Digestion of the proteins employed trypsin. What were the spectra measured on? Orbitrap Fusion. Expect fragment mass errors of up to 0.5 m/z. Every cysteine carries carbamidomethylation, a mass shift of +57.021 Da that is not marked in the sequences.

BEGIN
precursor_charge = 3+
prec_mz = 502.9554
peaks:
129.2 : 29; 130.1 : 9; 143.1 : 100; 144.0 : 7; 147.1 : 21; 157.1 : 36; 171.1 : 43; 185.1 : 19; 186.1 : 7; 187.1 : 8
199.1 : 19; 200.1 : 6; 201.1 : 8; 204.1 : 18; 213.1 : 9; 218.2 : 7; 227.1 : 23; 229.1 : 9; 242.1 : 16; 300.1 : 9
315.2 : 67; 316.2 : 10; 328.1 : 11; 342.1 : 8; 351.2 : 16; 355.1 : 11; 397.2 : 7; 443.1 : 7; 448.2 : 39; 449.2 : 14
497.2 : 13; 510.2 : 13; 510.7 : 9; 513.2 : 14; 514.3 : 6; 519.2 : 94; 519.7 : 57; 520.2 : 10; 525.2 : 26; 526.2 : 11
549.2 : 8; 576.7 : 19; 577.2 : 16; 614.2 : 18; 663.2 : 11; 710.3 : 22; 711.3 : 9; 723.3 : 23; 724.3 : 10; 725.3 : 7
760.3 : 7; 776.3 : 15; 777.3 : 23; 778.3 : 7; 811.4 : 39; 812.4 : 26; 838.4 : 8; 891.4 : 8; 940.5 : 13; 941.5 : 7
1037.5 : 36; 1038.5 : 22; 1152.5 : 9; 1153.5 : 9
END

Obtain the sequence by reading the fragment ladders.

The precursor at m/z 502.9554 with charge 3+ has a neutral mass of 1505.844 Da.

y ions, from the C-terminus, starting at water plus a proton (19.018):
y1 147.1: +128.1 = K/Q
y2 218.2: +71.1 = A
y3 315.2: +97.0 = P
y5 525.2: +210.0 = tentatively L/I + P, order unknown
y7 710.3: +185.1 = tentatively A + N, or G + K/Q, order unknown
y8 811.4: +101.1 = T
y9 940.5: +129.1 = E
y10 1037.5: +97.0 = P
y11 1152.5: +115.0 = D
How far from the last y ion to MH+? 354.4 = residues left unassigned

b ions, from the N-terminus, starting at a proton (1.007):
b2 171.1: +170.1 = tentatively A + V, or G + L/I, order unknown
b3 242.1: +71.0 = A
b4 355.1: +113.0 = L/I

Reading, N- to C-terminus: {170.1}ALDPET{185.1}{210.0}PA(K/Q) (unresolved stretches are given as masses). L is written for L/I.

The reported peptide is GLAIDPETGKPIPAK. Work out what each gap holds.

Gap 170.1 -> GL (170.106)
Gap 185.1 -> GK (185.116)
Gap 210.0 -> PI (210.137)
Calculated mass 1505.845 Da; observed 1505.844 Da.

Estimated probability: 0.99
Interpreted peaks:
  143.1 a2
  147.1 y1
  171.1 b2
  201.1 y2-NH3
  218.2 y2
  242.1 b3
  315.2 y3
  355.1 b4
  397.2 y8-H2O++
  497.2 p-H2O+++
  519.2 y10++
  525.2 y5
  526.2 y5 13C
  549.2 b6-H2O
  576.7 y11++
  710.3 y7
  711.3 y7 13C
  811.4 y8
  812.4 y8 13C
  940.5 y9
  941.5 y9 13C
  1037.5 y10
  1038.5 y10 13C
  1152.5 y11